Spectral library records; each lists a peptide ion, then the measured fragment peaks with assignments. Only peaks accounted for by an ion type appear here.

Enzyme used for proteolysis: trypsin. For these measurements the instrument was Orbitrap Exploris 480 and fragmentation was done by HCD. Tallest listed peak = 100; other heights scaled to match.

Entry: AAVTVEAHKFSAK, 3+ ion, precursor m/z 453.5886
115.087, Intensität 59 [a2]
129.103, Intensität 11 [y1-H2O]
130.088, Intensität 9 [y1-NH3]
143.083, Intensität 47 [b2]
147.114, Intensität 19 [y1]
201.126, Intensität 34 [y2-NH3]
330.169, Intensität 10 [TVE internal]
394.727, Intensität 10 [y7^2+]
450.246, Intensität 16 [y8-H2O^2+]
459.249, Intensität 18 [y8^2+]
508.782, Intensität 55 [y9^2+]
550.301, Intensität 7 [y10-H2O^2+]
550.805, Intensität 9 [y10-H2O^2+ 13C]
559.307, Intensität 100 [y10^2+]
580.348, Intensität 15 [y5]
599.828, Intensität 9 [y11-H2O^2+]
608.843, Intensität 55 [y11^2+]
644.365, Intensität 16 [y12^2+]
717.404, Intensität 17 [y6]
788.443, Intensität 22 [y7]
899.467, Intensität 9 [y8-H2O]
917.494, Intensität 41 [y8]
1016.560, Intensität 13 [y9]
1117.595, Intensität 7 [y10]
Conf.: very strong

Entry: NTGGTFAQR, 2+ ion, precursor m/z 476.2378
158.094, Intensität 5 [y1-NH3]
175.119, Intensität 35 [y1]
188.104, Intensität 28 [a2]
199.073, Intensität 9 [b2-NH3]
216.099, Intensität 23 [b2]
255.111, Intensität 5 [b3-H2O]
331.180, Intensität 13 [y6-H2O^2+]
374.218, Intensität 19 [y3]
521.286, Intensität 25 [y4]
604.321, Intensität 9 [y5-H2O]
679.355, Intensität 24 [y6]
736.375, Intensität 100 [y7]
837.418, Intensität 10 [y8]
Conf.: very strong